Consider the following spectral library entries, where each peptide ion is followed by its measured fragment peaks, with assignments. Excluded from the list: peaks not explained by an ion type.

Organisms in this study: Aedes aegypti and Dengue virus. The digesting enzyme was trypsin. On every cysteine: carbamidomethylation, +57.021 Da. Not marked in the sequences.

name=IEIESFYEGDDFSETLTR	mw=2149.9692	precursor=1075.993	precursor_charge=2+
mz,RelativeIntensity [%],ion
243.133,100,b(2)
1432.619,70,y(12)
1140.514,69,y(10)
1269.557,49,y(11)
215.139,32,a(2)
853.439,30,y(7)
1666.733,27,y(14)
968.467,23,y(8)
1579.677,19,y(13)
490.299,17,y(4)
356.216,15,b(3)
283.144,14,internal FY-28
312.156,13,internal IES-18
1083.499,13,y(9)
311.139,11,internal FY
706.377,11,y(6)
175.119,11,y(1)
1251.558,10,y(11)-18
330.167,10,internal IES
372.175,9,internal EIE
225.123,7,b(2)-18
293.112,6,internal YE
Chance of being right: 0.99

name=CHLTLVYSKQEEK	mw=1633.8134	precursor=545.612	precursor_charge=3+
mz,RelativeIntensity [%],ion
129.102,100,y(1)-18
136.075,49,imm(Y)
298.096,29,b(2)
911.445,21,y(7)
748.383,20,y(6)
147.113,18,y(1)
607.300,18,b(5)-18
625.310,16,b(5)
130.086,15,y(1)-17
512.226,14,b(4)
724.382,12,b(6)
494.217,12,b(4)-18
187.144,11,internal LT-28
258.145,10,y(2)-18
215.138,9,internal LT
411.181,9,b(3)
533.255,9,y(4)
516.228,8,y(4)-17
515.242,8,y(4)-18
661.349,7,y(5)
133.043,7,a(1)
276.156,6,y(2)
216.132,5,internal SK
Chance of being right: 0.99

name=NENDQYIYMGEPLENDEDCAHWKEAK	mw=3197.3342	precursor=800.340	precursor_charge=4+
mz,RelativeIntensity [%],ion
921.407,100,y(15)^2
764.282,48,b(6)
877.362,40,b(7)
661.364,33,y(5)
1014.437,27,y(17)^2
860.336,27,b(7)-17
747.257,24,b(6)-17
267.115,22,internal YM-28
816.340,22,y(13)^2
295.111,19,internal YM
347.192,19,y(3)
1029.487,19,y(8)
601.214,19,b(5)
475.287,18,y(4)
329.180,17,y(3)-18
244.090,17,b(2)
340.186,16,internal EPL
1040.425,16,b(8)
1502.634,16,y(12)
358.134,16,b(3)
912.897,15,y(15)-17^2
352.132,15,internal YMG
1273.563,15,y(10)
569.255,15,internal PLEND
751.814,14,y(12)^2
614.607,14,y(15)^3
1023.408,14,b(8)-17
Chance of being right: 0.99